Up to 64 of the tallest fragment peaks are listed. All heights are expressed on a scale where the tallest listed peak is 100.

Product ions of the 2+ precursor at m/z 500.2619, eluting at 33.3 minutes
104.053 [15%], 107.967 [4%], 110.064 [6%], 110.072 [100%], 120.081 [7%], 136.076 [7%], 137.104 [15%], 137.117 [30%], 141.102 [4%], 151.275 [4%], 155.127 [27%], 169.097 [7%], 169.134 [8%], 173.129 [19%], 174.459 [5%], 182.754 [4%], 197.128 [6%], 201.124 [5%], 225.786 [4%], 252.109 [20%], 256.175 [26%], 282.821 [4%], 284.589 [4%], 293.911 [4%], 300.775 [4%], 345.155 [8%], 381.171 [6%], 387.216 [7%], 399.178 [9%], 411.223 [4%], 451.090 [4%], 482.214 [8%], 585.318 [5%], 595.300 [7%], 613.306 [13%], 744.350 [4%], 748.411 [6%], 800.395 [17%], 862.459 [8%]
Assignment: HNFTIMTK[Label:13C(6)15N(2)] [very high]
Molecular formula: C38[13C]6H70N10[15N]2O12S; Calculated monoisotopic mass: 998.5099 Da; Precursor mass error: -0.6 ppm; Matched intensity: 67%; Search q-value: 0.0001; Taxon: Homo sapiens
Labelled peaks: y1 155.127, y2 256.175, y3 387.216, y6 748.411, y7 862.459, b2 252.109, b3 399.178, b5 613.306, b6 744.350, y1-H2O 137.117, b3-H2O 381.171, b4-H2O 482.214, b5-H2O 595.300, a5 585.318, imm(M) 104.053, imm(H) 110.072, imm(F) 120.081

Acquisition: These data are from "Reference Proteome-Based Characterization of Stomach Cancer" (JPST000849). Sample from Homo sapiens. Quantitative proteomic characterization of stomach (gastric) cancer cell lines using a SILAC-labelled reference proteome as an internal standard. Several gastric cancer cell lines (SNU-1, SNU-5, SNU-16, MKN-45, MKN-74) were analysed with replicates and peptide fractionation. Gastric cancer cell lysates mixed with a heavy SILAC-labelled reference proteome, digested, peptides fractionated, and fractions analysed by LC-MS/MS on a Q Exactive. Experimental condition: strain: SNU-1; material: cells; health: stomach cancer; fraction: fraction 7. Protein digestion was performed with trypsin. The instrument in this experiment was Q Exactive; ions were fragmented by HCD.